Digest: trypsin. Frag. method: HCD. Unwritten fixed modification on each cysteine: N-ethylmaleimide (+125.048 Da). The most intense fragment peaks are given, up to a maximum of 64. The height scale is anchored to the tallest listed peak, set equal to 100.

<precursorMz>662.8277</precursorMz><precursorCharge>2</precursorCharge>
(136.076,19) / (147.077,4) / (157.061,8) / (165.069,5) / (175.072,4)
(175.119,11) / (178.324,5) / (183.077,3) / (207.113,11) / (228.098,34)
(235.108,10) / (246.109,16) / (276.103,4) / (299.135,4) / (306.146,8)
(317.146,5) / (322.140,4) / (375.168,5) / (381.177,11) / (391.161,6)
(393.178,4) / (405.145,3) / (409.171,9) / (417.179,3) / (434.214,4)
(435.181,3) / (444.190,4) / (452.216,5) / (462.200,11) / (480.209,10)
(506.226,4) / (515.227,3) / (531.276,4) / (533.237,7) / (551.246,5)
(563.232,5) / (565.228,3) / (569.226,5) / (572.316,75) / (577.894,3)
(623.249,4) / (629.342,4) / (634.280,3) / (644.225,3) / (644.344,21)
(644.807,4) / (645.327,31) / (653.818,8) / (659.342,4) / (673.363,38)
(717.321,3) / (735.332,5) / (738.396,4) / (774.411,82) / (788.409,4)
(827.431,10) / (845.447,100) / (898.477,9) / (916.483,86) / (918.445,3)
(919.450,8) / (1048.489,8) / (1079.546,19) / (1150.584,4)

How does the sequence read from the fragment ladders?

The uncharged mass of the precursor at m/z 662.8277 (2+) is 1323.641 Da.

y ladder, starting at 19.018 for water plus a proton, read from the C-terminus:
y1 175.119: +156.101 = R
y? 572.316: +397.197 = a gap that this step does not resolve
y? 673.363: +101.047 = T
y? 774.411: +101.048 = T
y? 845.447: +71.036 = A
y? 916.483: +71.036 = A
y? 1079.546: +163.063 = Y
y? 1150.584: +71.038 = A
Delta (MH+ - last y): 174.06 = maybe S + S

Start at 1.007 (a proton) and follow the b series from the N-terminus:
b2 175.072: +174.065 = maybe S + S
b3 246.109: +71.037 = A
b4 409.171: +163.062 = Y
b5 480.209: +71.038 = A
b6 551.246: +71.037 = A

So far the sequence reads [174.065 Da]AYAATT[397.197 Da]R, with masses in place of the unread parts.

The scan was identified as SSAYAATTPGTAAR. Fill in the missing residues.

174.065 Da is SS, whose residues add up to 174.064.
397.197 Da is PGTAA, whose residues add up to 397.196.
The peptide's calculated mass is 1323.642 Da.

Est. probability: 99%
Assigned peaks:
y1 +R 175.119
y6 572.316
y7 +T 673.363
y8 +T 774.411
y9 +A 845.447
y10 +A 916.483
y11 +Y 1079.546
y12 +A 1150.584
b2 +SS 175.072
b3 +A 246.109
b4 +Y 409.171
b5 +A 480.209
b6 +A 551.246
y9-H2O 827.431
y10-H2O 898.477
y11-H2O 2+ 531.276
b2-H2O 157.061
b3-H2O 228.098
b4-H2O 391.161
b5-H2O 462.200
b6-H2O 533.237
b7-H2O 634.280
b8-H2O 735.332
a2 147.077
a4 381.177
a5 452.216
parent-H2O 2+ 653.818
int AY-CO 207.113
int AY 235.108
int AYA 306.146
int SAY 322.140
int SAYA 393.178
imm Y 136.076